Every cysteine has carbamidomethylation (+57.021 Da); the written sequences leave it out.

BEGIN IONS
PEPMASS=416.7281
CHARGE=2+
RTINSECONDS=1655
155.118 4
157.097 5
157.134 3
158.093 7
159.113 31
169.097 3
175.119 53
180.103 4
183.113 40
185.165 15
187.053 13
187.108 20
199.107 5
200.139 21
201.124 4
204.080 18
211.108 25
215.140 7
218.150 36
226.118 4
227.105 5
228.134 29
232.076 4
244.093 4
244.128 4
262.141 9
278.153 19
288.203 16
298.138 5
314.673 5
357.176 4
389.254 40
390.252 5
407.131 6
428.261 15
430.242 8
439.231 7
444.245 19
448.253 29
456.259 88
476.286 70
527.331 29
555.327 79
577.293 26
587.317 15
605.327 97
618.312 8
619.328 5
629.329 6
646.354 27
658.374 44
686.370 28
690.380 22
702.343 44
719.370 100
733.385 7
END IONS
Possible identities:
1. LNESTIR	very strong
Mods: none
Precursor mass error: -4.1 ppm
Share of listed intensity explained: 43%
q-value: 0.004
Order taken from the database: none
Fragment matches:
y1+	175.119
y2+	288.203
y3+	389.254
y4+	476.286
y5+	605.327
y6+	719.370
b2+	228.134
b3+	357.176
y1-NH3+	158.093
y5-H2O+	587.317
y6-NH3+	702.343
b2-NH3+	211.108
a2+	200.139
TI internal	215.140
NE internal	244.093

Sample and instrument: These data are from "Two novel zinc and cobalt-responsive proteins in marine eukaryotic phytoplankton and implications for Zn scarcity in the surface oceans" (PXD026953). Sample details: organism: Thalassiosira pseudonana; strain: CCMP1335; material: whole cells; treatment: cobalt added (no zinc); time: log phase; medium: EDTA-buffered trace metal seawater medium. The digesting enzyme was trypsin. For these measurements the instrument was Q Exactive.